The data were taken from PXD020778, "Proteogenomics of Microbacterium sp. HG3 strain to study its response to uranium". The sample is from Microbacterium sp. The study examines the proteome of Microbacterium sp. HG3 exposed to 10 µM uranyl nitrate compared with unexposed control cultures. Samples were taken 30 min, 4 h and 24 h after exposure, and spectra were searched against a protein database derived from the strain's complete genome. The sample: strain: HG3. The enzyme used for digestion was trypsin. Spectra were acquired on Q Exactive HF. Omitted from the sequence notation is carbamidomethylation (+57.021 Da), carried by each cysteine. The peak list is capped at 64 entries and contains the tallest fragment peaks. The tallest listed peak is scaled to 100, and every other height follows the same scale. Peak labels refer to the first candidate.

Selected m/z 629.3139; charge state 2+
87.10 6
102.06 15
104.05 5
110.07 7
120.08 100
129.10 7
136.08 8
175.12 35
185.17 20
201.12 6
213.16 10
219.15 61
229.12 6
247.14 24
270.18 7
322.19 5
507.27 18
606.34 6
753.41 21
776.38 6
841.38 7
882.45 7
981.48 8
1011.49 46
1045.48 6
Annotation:
- 120.08: imm(F)
- 219.15: a2+
- 1011.49: y8+
- 175.12: y1+
- 247.14: b2+
- 753.41: y6+
- 507.27: y4+
- 102.06: imm(E)
- 882.45: y7+
- 229.12: internal-VE
- 201.12: internal-VE-CO
- 606.34: y5+
- 322.19: y2+
Possible sequences:
* FVEEFVGQFR (fairly confident)
Elemental formula: C60H84N14O16 | Explained intensity: 78% | Measured neutral mass: 1256.613 Da | Order taken from the database: F1-V2, G7-Q8